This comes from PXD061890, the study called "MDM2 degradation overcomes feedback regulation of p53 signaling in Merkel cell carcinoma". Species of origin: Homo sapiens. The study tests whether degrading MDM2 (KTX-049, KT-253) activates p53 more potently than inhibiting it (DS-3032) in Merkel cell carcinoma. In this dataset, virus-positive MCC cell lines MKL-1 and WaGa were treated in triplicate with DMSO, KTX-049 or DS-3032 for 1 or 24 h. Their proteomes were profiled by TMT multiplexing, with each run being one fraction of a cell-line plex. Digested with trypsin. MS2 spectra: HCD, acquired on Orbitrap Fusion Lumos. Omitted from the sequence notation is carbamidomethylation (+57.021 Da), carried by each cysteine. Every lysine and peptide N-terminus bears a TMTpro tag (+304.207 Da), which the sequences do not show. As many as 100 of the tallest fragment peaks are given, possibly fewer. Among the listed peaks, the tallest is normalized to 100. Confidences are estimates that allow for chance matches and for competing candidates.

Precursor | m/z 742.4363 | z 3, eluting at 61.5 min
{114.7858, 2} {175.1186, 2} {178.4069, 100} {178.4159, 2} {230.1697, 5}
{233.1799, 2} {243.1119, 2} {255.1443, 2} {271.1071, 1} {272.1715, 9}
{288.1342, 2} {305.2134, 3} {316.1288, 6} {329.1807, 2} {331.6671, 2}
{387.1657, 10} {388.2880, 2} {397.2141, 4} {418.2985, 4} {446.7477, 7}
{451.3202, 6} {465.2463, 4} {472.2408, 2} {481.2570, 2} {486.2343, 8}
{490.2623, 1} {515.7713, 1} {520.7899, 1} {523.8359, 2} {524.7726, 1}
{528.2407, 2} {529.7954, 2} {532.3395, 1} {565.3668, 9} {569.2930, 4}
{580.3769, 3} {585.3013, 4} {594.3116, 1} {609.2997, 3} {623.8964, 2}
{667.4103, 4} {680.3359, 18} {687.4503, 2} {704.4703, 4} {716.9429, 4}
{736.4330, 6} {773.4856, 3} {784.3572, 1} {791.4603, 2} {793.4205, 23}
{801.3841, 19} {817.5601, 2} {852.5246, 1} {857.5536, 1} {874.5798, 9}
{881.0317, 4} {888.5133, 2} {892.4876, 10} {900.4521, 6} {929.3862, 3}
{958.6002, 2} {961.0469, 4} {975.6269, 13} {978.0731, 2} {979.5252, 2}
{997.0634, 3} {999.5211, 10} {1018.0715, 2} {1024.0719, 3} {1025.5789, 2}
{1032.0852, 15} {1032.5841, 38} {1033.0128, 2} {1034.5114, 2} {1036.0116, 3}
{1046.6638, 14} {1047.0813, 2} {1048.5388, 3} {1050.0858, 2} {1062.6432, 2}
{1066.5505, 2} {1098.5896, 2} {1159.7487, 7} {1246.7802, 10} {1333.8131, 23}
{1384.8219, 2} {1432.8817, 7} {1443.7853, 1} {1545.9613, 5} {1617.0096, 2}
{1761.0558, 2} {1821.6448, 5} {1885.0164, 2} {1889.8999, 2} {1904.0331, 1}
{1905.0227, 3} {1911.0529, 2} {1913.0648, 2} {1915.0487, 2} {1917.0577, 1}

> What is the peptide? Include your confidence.
1) CGSALVSSLATGLKPR, 0.99

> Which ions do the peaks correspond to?
  175.1186 y1
  255.1443 y2-NH3
  272.1715 y2
  305.2134 intact tag
  329.1807 int GSAL
  465.2463 b1
  523.8359 y7++
  580.3769 y8++
  609.2997 b3
  623.8964 y9++
  667.4103 y10++
  680.3359 b4
  687.4503 y3-NH3
  704.4703 y3
  716.9429 y11++
  736.4330 precursor-H2O+++
  773.4856 y12++
  793.4205 b5
  817.5601 y4
  852.5246 y14++
  857.5536 y5-NH3
  874.5798 y5
  881.0317 y15++
  892.4876 b6
  958.6002 y6-NH3
  975.6269 y6
  979.5252 b7
  1046.6638 y7
  1048.5388 b8-H2O
  1066.5505 b8
  1159.7487 y8
  1246.7802 y9
  1333.8131 y10
  1432.8817 y11
  1545.9613 y12
  1617.0096 y13
  1761.0558 y15

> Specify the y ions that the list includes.
y1, y2, y3, y4, y5, y6, y7, y8, y9, y10, y11, y12, y13, y14 and y15.

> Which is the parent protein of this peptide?
CWF19-like protein 1 (CWF19L1, Q69YN2), residues 176 to 191.

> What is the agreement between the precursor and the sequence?
From the calculated m/z, 742.4359, an error of +0.5 ppm follows.